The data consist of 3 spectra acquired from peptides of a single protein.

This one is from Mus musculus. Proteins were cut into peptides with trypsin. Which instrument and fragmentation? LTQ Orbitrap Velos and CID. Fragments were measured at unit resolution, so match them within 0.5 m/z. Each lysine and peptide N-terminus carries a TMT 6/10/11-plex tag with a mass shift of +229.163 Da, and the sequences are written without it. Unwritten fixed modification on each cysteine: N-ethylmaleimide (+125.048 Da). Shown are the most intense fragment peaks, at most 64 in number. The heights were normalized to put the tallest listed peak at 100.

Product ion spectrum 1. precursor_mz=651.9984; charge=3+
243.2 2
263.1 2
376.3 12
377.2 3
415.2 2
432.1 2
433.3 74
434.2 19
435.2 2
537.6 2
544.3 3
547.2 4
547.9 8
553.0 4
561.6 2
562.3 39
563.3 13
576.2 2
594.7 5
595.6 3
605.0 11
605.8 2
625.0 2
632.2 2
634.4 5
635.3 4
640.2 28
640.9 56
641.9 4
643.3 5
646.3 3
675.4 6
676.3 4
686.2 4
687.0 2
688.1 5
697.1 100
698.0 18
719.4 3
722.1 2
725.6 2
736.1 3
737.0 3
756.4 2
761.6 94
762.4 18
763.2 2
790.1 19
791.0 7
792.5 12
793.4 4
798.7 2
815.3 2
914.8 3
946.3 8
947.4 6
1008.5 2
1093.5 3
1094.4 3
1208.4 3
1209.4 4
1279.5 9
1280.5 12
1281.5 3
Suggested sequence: CLEDMFDALEGK
Match confidence: confident
Identified fragments: [(376.3, "y1"), (377.2, "y1 isotope"), (433.3, "y2"), (434.2, "y2 isotope"), (544.3, "y3-H2O"), (547.2, "b6 2+"), (562.3, "y3"), (563.3, "y3 isotope"), (605.0, "b7 2+"), (640.2, "b8 2+"), (675.4, "y4"), (676.3, "y4 isotope"), (697.1, "b9 2+"), (761.6, "b10 2+"), (790.1, "b11 2+"), (815.3, "b4"), (946.3, "b5"), (947.4, "b5 isotope"), (1008.5, "y7"), (1093.5, "b6"), (1208.4, "b7"), (1279.5, "b8")]

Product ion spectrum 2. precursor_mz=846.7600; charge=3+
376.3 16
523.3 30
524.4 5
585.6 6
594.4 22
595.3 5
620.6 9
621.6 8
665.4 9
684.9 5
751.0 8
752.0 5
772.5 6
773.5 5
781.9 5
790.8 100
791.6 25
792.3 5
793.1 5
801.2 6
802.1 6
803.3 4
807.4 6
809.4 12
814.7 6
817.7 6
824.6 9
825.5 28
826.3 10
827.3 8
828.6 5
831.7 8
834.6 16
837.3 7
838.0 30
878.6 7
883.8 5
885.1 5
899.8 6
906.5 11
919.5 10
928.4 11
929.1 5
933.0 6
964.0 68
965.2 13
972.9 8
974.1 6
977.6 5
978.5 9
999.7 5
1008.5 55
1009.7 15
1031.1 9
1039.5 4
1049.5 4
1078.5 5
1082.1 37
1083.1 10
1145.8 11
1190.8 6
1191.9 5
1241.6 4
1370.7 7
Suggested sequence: QYGQTVATYESCSTAAFK
Match confidence: confident
Identified fragments: [(376.3, "y1"), (523.3, "y2"), (524.4, "y2 isotope"), (594.4, "y3"), (595.3, "y3 isotope"), (665.4, "y4"), (807.4, "b5"), (834.6, "b12-H2O 2+"), (906.5, "b6"), (928.4, "b14-H2O 2+"), (964.0, "b15-H2O 2+"), (977.6, "b7"), (1008.5, "b16 2+"), (1009.7, "y16 2+"), (1078.5, "b8"), (1082.1, "b17 2+"), (1241.6, "b9"), (1370.7, "b10")]

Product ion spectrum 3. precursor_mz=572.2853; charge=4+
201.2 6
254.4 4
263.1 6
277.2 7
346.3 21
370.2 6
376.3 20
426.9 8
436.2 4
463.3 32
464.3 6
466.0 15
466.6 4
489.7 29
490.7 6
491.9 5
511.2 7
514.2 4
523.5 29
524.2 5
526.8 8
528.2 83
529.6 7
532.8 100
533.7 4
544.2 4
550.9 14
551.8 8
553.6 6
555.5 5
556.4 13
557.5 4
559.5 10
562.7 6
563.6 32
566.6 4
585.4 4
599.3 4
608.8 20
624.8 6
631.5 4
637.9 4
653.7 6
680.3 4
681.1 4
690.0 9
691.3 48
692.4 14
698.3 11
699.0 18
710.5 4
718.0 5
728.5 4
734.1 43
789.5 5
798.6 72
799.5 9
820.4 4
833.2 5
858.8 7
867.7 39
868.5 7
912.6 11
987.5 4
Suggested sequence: HSVGELQHMM(+15.99)AECSK
Match confidence: fairly confident
Other candidates: HSVGELQHM(+15.99)MAECSK (doubtful)
The site of the modification is ambiguous.
Identified fragments (first sequence): [(346.3, "y3 2+"), (376.3, "y1"), (426.9, "b6 2+"), (463.3, "y2"), (464.3, "y2 isotope"), (466.0, "b10 3+"), (489.7, "b11 3+"), (532.8, "b12 3+"), (559.5, "b8 2+"), (585.4, "y7 2+"), (608.8, "b13 3+"), (624.8, "b9 2+"), (691.3, "y3"), (692.4, "y3 isotope"), (698.3, "b10 2+"), (718.0, "y9 2+"), (734.1, "b11 2+"), (798.6, "b12 2+"), (820.4, "y4"), (867.7, "y12 2+"), (912.6, "b13 2+")]

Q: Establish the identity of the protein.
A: Carnitine O-palmitoyltransferase 2, mitochondrial (Cpt2, P52825).

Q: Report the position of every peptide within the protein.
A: QYGQTVATYESCSTAAFK (478-495), HSVGELQHMMAECSK (523-537), CLEDMFDALEGK (643-654).

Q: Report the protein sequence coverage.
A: The sequence coverage is 45 of 658 residues, equal to 7%.